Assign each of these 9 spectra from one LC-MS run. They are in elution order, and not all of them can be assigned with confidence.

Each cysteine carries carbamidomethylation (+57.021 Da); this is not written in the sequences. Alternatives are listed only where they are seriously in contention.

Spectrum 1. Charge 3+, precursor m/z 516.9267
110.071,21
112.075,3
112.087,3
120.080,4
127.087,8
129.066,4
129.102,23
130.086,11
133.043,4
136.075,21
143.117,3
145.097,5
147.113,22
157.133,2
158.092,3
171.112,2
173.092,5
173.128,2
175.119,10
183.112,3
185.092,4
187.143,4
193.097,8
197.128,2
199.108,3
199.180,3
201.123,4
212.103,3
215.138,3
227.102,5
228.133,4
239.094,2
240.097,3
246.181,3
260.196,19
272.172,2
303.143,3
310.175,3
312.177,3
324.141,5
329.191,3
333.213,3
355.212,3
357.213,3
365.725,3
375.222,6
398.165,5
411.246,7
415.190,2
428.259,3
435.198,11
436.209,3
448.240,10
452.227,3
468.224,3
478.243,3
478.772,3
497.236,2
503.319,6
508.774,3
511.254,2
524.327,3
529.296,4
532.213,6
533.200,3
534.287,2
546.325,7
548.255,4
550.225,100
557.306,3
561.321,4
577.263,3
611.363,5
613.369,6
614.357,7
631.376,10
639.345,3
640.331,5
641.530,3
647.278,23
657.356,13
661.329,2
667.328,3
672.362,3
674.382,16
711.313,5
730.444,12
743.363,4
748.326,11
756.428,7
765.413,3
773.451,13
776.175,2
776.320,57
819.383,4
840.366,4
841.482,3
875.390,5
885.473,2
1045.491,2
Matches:
* RYDDPEVQK[+43.0058]DIK: fairly confident
Explained peaks:
| m/z | ion |
|---|---|
| 147.113 | y1 |
| 260.196 | y2 |
| 375.222 | y3 |
| 546.325 | y4 |
| 674.382 | y5 |
| 773.451 | y6 |
| 435.198 | b3 |
| 550.225 | b4 |
| 647.278 | b5 |
| 324.141 | b5 2+ |
| 776.320 | b6 |
| 875.390 | b7 |
| 129.102 | y1-H2O |
| 130.086 | y1-NH3 |
| 357.213 | y3-H2O |
| 529.296 | y4-NH3 |
| 657.356 | y5-NH3 |
| 756.428 | y6-NH3 |
| 885.473 | y7-NH3 |
| 303.143 | b2-NH3 |
| 532.213 | b4-H2O |
| 533.200 | b4-NH3 |
| 748.326 | a6 |
| 511.254 | prec-NH3 3+ |
| 199.108 | int. PE-CO |
| 227.102 | int. PE |
| 228.133 | int. VQ |
| 415.190 | int. QK[+43.0058]D |
| 112.087 | immonium R-NH3 |
| 136.075 | immonium Y |

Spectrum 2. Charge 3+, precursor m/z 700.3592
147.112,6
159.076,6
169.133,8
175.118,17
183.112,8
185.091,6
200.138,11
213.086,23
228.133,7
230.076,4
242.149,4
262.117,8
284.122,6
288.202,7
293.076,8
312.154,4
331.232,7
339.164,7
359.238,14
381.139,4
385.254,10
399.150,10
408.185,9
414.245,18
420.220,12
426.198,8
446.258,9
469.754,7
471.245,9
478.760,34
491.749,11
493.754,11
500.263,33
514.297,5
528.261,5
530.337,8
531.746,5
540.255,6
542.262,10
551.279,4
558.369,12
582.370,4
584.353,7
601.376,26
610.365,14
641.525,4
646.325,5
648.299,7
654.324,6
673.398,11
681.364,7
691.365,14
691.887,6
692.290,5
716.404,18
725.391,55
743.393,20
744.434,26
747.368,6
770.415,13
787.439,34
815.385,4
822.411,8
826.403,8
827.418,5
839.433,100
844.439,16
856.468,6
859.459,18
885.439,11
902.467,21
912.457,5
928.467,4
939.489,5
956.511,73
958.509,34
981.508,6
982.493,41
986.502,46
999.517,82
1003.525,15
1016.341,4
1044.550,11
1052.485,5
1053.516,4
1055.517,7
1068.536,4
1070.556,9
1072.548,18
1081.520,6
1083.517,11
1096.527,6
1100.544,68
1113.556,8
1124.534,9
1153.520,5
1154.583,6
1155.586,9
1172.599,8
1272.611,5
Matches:
* GTVRPVDNFNPDADAK[+43.0058]ALR: fairly confident
Explained peaks:
| m/z | ion |
|---|---|
| 175.118 | y1 |
| 288.202 | y2 |
| 359.238 | y3 |
| 530.337 | y4 |
| 601.376 | y5 |
| 716.404 | y6 |
| 787.439 | y7 |
| 902.467 | y8 |
| 999.517 | y9 |
| 500.263 | y9 2+ |
| 1113.556 | y10 |
| 159.076 | b2 |
| 414.245 | b4 |
| 610.365 | b6 |
| 725.391 | b7 |
| 839.433 | b8 |
| 420.220 | b8 2+ |
| 986.502 | b9 |
| 493.754 | b9 2+ |
| 1100.544 | b10 |
| 584.353 | y5-NH3 |
| 770.415 | y7-NH3 |
| 885.439 | y8-NH3 |
| 981.508 | y9-H2O |
| 982.493 | y9-NH3 |
| 491.749 | y9-NH3 2+ |
| 1096.527 | y10-NH3 |
| 912.457 | y16-H2O 2+ |
| 822.411 | b8-NH3 |
| 1083.517 | b10-NH3 |
| 542.262 | b10-NH3 2+ |
| 648.299 | b12-NH3 2+ |
| 582.370 | a6 |
| 958.509 | a9 |
| 1072.548 | a10 |
| 185.091 | int. PD-CO |
| 213.086 | int. PD |
| 230.076 | int. DN |
| 262.117 | int. NF |
| 284.122 | int. PDA |
| 312.154 | int. PVD |
| 399.150 | int. PDAD |
| 426.198 | int. PVDN |

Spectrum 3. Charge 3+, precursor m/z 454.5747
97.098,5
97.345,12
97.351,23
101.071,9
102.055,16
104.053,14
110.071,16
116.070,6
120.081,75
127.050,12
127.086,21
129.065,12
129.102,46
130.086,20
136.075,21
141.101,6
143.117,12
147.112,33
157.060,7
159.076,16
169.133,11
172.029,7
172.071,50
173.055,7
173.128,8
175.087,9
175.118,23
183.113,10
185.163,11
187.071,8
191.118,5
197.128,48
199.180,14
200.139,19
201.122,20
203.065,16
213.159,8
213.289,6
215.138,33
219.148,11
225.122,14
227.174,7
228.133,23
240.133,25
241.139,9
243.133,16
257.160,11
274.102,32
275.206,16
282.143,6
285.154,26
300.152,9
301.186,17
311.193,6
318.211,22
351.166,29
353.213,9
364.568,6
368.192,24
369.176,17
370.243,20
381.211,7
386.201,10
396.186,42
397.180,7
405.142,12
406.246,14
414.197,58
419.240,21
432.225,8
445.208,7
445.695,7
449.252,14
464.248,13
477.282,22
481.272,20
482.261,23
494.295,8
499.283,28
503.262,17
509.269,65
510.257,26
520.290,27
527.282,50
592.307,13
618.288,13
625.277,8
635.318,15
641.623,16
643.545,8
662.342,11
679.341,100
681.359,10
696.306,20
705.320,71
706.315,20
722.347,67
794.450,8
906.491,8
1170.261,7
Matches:
* EIGNIISDAMK[+43.0058]K: fairly confident
Explained peaks:
| m/z | ion |
|---|---|
| 147.112 | y1 |
| 318.211 | y2 |
| 449.252 | y3 |
| 520.290 | y4 |
| 635.318 | y5 |
| 722.347 | y6 |
| 243.133 | b2 |
| 300.152 | b3 |
| 414.197 | b4 |
| 527.282 | b5 |
| 129.102 | y1-H2O |
| 130.086 | y1-NH3 |
| 301.186 | y2-NH3 |
| 432.225 | y3-NH3 |
| 503.262 | y4-NH3 |
| 618.288 | y5-NH3 |
| 705.320 | y6-NH3 |
| 225.122 | b2-H2O |
| 282.143 | b3-H2O |
| 396.186 | b4-H2O |
| 509.269 | b5-H2O |
| 510.257 | b5-NH3 |
| 102.055 | a1 |
| 215.138 | a2 |
| 386.201 | a4 |
| 499.283 | a5 |
| 681.359 | prec 2+ |
| 274.102 | int. SDA |
| 285.154 | int. IGN |
| 405.142 | int. SDAM |
| 104.053 | immonium M |

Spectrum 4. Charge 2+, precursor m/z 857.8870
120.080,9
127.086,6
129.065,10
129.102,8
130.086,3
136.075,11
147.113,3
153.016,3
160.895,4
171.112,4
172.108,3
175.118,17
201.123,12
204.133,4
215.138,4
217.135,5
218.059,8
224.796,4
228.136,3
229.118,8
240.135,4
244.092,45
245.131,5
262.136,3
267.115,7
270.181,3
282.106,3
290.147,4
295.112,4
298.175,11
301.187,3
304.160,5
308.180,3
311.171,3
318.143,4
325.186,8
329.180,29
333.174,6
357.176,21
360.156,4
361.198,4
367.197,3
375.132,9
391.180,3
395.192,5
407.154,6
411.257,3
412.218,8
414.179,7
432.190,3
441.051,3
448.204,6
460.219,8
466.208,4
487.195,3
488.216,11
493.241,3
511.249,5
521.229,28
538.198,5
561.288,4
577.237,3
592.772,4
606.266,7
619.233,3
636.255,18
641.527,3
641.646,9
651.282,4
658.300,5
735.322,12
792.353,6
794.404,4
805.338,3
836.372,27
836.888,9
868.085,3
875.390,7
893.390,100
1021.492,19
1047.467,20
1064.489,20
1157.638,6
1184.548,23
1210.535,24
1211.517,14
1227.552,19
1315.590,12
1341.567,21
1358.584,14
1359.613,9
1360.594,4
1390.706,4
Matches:
* GADIMYK[+43.0058]GTVDCWR: fairly confident
Explained peaks:
| m/z | ion |
|---|---|
| 175.118 | y1 |
| 361.198 | y2 |
| 521.229 | y3 |
| 636.255 | y4 |
| 735.322 | y5 |
| 836.372 | y6 |
| 893.390 | y7 |
| 1064.489 | y8 |
| 1227.552 | y9 |
| 1358.584 | y10 |
| 129.065 | b2 |
| 244.092 | b3 |
| 357.176 | b4 |
| 488.216 | b5 |
| 651.282 | b6 |
| 619.233 | y4-NH3 |
| 875.390 | y7-H2O |
| 1047.467 | y8-NH3 |
| 1210.535 | y9-NH3 |
| 1341.567 | y10-NH3 |
| 329.180 | a4 |
| 460.219 | a5 |
| 201.123 | int. TV |
| 217.135 | int. IM-CO |
| 229.118 | int. DI |
| 245.131 | int. IM |
| 267.115 | int. MY-CO |
| 295.112 | int. MY |
| 360.156 | int. DIM |
| 375.132 | int. VDC |
| 466.208 | int. MYK[+43.0058] |
| 493.241 | int. YK[+43.0058]GT |
| 136.075 | immonium Y |

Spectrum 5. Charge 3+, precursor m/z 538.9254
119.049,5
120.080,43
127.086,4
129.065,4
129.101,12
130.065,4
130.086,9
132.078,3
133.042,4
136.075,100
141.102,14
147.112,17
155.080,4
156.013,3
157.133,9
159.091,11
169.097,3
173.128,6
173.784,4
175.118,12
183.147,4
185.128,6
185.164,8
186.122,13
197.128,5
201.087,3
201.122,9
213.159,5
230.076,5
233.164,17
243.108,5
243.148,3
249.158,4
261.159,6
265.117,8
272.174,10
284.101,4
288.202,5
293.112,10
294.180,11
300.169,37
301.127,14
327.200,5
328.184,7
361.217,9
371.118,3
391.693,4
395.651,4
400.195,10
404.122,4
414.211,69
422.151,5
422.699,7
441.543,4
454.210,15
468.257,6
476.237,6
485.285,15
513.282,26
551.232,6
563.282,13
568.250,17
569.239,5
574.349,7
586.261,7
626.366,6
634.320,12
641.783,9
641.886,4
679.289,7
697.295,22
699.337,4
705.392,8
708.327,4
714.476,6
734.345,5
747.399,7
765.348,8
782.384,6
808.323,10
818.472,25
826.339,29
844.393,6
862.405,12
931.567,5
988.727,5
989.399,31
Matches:
* IWNVIYEENCFK: confident
Explained peaks:
| m/z | ion |
|---|---|
| 147.112 | y1 |
| 294.180 | y2 |
| 454.210 | y3 |
| 568.250 | y4 |
| 697.295 | y5 |
| 826.339 | y6 |
| 989.399 | y7 |
| 300.169 | b2 |
| 414.211 | b3 |
| 513.282 | b4 |
| 626.366 | b5 |
| 129.101 | y1-H2O |
| 130.086 | y1-NH3 |
| 551.232 | y4-NH3 |
| 679.289 | y5-H2O |
| 808.323 | y6-H2O |
| 272.174 | a2 |
| 485.285 | a4 |
| 185.164 | int. VI-CO |
| 213.159 | int. VI |
| 265.117 | int. YE-CO |
| 293.112 | int. YE |
| 301.127 | int. WN |
| 327.200 | int. NVI |
| 400.195 | int. WNV |
| 404.122 | int. ENC |
| 422.151 | int. YEE |
| 120.080 | immonium F |
| 133.042 | immonium C(cam) |
| 136.075 | immonium Y |
| 159.091 | immonium W |

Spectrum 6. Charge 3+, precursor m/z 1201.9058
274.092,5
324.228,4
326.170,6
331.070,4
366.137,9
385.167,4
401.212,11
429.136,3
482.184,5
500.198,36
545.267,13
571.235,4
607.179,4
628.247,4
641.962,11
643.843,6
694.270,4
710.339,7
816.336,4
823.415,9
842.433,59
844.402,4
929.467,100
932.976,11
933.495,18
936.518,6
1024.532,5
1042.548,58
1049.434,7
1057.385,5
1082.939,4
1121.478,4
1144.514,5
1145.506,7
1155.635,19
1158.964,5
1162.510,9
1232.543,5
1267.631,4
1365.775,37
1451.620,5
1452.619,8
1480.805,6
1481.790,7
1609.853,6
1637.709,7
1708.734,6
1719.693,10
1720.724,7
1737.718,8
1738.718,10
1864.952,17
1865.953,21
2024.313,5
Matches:
* ESGLGDSSTSQLCGEGTAPSAEDPLLLSPTVGSPER as its M+2 isotope: fairly confident
Explained peaks:
| m/z | ion |
|---|---|
| 401.212 | y3 |
| 545.267 | y5 |
| 842.433 | y8 |
| 929.467 | y9 |
| 1042.548 | y10 |
| 1155.635 | y11 |
| 1365.775 | y13 |
| 1480.805 | y14 |
| 1609.853 | y15 |
| 1864.952 | y18 |
| 932.976 | y18 2+ |
| 1049.434 | b11 |
| 1162.510 | b12 |
| 1737.718 | b18 |
| 1024.532 | y10-H2O |
| 628.247 | b7-H2O |
| 816.336 | b9-H2O |
| 1144.514 | b12-H2O |
| 1145.506 | b12-NH3 |
| 1719.693 | b18-H2O |
| 324.228 | int. PLL |
| 326.170 | int. DPL |
| 500.198 | int. PSAED |
| 1738.718 | b18 13C |
| 1865.953 | y18 13C |

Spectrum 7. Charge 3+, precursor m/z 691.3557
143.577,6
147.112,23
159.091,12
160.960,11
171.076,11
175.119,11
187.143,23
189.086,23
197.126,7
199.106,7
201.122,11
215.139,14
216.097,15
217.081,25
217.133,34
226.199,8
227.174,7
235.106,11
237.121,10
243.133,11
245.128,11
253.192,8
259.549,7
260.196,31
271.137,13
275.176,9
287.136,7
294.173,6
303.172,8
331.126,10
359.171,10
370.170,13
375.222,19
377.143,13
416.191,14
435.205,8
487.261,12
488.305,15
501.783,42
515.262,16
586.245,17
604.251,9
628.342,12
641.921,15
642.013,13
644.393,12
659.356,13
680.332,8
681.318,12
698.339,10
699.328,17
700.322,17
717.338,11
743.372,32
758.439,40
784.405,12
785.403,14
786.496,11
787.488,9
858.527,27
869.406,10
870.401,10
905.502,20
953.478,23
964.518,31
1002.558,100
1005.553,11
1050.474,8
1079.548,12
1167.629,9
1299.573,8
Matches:
* SENTATLSTYPFNGVIDLK as its M+2 isotope: confident
Explained peaks:
| m/z | ion |
|---|---|
| 147.112 | y1 |
| 260.196 | y2 |
| 375.222 | y3 |
| 488.305 | y4 |
| 644.393 | y6 |
| 758.439 | y7 |
| 905.502 | y8 |
| 1002.558 | y9 |
| 501.783 | y9 2+ |
| 217.081 | b2 |
| 331.126 | b3 |
| 604.251 | b6 |
| 717.338 | b7 |
| 586.245 | b6-H2O |
| 699.328 | b7-H2O |
| 1050.474 | b10-H2O |
| 189.086 | a2 |
| 271.137 | int. NGV |
| 287.136 | int. NTA |
| 359.171 | int. PFN |
| 416.191 | int. PFNG |
| 515.262 | int. PFNGV |
| 628.342 | int. PFNGVI |

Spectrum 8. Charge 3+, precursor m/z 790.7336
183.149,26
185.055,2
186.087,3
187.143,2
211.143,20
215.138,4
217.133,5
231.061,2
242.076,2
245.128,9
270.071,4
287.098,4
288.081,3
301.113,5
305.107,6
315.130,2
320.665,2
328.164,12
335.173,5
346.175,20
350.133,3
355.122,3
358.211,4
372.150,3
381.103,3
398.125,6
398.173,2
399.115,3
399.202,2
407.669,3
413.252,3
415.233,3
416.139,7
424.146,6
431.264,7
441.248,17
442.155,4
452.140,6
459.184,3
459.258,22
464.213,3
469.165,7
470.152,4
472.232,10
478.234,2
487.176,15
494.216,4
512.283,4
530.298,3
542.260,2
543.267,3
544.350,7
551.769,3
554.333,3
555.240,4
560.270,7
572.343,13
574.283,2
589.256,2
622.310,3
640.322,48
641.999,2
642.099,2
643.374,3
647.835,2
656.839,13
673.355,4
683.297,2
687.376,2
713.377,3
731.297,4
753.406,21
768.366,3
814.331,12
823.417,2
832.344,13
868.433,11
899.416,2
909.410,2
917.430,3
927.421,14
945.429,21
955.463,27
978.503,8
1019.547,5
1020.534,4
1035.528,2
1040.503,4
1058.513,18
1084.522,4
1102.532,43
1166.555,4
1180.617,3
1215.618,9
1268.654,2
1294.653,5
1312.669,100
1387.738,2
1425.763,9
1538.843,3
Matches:
* DNGQAPFTIIPIFSDLPAHGMK as its M+1 isotope: fairly confident
Explained peaks:
| m/z | ion |
|---|---|
| 335.173 | y3 |
| 472.232 | y4 |
| 543.267 | y5 |
| 640.322 | y6 |
| 320.665 | y6 2+ |
| 753.406 | y7 |
| 868.433 | y8 |
| 955.463 | y9 |
| 478.234 | y9 2+ |
| 1102.532 | y10 |
| 551.769 | y10 2+ |
| 1215.618 | y11 |
| 1312.669 | y12 |
| 656.839 | y12 2+ |
| 1425.763 | y13 |
| 713.377 | y13 2+ |
| 1538.843 | y14 |
| 287.098 | b3 |
| 1084.522 | y10-H2O |
| 1294.653 | y12-H2O |
| 647.835 | y12-H2O 2+ |
| 270.071 | b3-NH3 |
| 398.125 | b4-NH3 |
| 469.165 | b5-NH3 |
| 814.331 | b8-NH3 |
| 927.421 | b9-NH3 |
| 1040.503 | b10-NH3 |
| 183.149 | int. IP-CO |
| 186.087 | int. GQ |
| 187.143 | int. TI-CO |
| 211.143 | int. IP |
| 215.138 | int. TI |
| 217.133 | int. PF-CO |
| 245.128 | int. PF |
| 328.164 | int. PFT-H2O |
| 346.175 | int. PFT |
| 350.133 | int. FSD |
| 358.211 | int. PIF |
| 459.258 | int. PFTI |
| 494.216 | int. PAHGM |
| 560.270 | int. PIFSD |
| 572.343 | int. PFTII |
| 673.355 | int. PIFSDL |

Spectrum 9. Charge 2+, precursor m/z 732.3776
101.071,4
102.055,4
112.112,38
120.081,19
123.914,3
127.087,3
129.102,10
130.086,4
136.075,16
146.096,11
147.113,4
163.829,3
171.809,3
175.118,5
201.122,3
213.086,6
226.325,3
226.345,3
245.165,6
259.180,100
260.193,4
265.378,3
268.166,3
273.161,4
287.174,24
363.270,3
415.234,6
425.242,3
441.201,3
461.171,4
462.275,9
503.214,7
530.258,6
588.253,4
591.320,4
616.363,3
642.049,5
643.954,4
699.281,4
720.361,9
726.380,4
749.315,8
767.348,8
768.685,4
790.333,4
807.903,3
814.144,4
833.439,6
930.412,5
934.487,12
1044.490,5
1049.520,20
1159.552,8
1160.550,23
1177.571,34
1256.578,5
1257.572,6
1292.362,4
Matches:
* [+26.0157]-FLQDTIEEMALK: leaning
Explained peaks:
| m/z | ion |
|---|---|
| 147.113 | y1 |
| 260.193 | y2 |
| 462.275 | y4 |
| 591.320 | y5 |
| 720.361 | y6 |
| 833.439 | y7 |
| 934.487 | y8 |
| 1049.520 | y9 |
| 1177.571 | y10 |
| 287.174 | b2 |
| 415.234 | b3 |
| 530.258 | b4 |
| 129.102 | y1-H2O |
| 130.086 | y1-NH3 |
| 1159.552 | y10-H2O |
| 1160.550 | y10-NH3 |
| 726.380 | b6-H2O |
| 146.096 | a1 |
| 259.180 | a2 |
| 461.171 | int. EEMA |
| 503.214 | int. IEEM |
| 101.071 | immonium Q |
| 102.055 | immonium E |
| 120.081 | immonium F |

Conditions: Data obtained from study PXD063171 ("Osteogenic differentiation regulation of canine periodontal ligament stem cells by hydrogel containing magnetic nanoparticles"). Organism: Canis lupus lupus. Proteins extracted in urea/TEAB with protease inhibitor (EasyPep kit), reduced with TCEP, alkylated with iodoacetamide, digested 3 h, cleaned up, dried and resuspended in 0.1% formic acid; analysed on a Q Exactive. The sample: material: periodontal ligament stem cells. Proteolytic enzyme: trypsin. Measured on Q Exactive.